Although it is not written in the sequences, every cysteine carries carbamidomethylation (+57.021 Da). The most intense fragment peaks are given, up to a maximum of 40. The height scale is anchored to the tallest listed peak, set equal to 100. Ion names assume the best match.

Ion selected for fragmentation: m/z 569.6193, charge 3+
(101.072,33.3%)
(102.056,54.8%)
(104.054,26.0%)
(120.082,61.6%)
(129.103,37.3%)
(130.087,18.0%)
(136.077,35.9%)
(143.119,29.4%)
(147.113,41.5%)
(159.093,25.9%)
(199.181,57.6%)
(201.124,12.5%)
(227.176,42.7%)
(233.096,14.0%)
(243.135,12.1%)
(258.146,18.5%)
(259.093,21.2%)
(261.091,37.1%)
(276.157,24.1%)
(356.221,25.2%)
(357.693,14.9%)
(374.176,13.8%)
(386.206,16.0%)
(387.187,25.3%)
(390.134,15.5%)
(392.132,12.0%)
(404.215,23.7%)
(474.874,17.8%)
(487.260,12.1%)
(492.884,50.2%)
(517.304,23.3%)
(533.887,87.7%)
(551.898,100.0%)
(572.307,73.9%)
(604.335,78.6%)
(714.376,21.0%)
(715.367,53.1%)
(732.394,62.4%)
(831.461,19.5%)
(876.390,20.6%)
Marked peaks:
147.113 → y1
276.157 → y2
404.215 → y3
517.304 → y4
604.335 → y5
732.394 → y6
831.461 → y7
227.176 → b2
356.221 → b3
487.260 → b4
876.390 → b7
129.103 → y1-H2O
130.087 → y1-NH3
258.146 → y2-H2O
386.206 → y3-H2O
387.187 → y3-NH3
714.376 → y6-H2O
715.367 → y6-NH3
357.693 → y6-H2O++
199.181 → a2
201.124 → int(SL)
233.096 → int(EM-CO)
243.135 → int(LE)
259.093 → int(EE)
261.091 → int(EM)
374.176 → int(LEM)
390.134 → int(MEE)
392.132 → int(EMM)
101.072 → immonium Q
102.056 → immonium E
104.054 → immonium M
First choice: LLEMMEEVQSLQEK (high, 99%)
Modifications: none
Calculated mass: 1705.8267 Da
Bonds covered: 10 of 13
Protein's organism: Homo sapiens
Observed mass: 1705.836 Da

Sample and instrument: Sample origin: Homo sapiens. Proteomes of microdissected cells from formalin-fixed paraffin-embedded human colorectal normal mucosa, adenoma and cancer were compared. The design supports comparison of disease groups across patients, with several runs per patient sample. The sample: material: colorectal tissue, microdissected cells (FFPE); clinical group: adenoma. Proteins were digested with trypsin. Fragmentation method: HCD.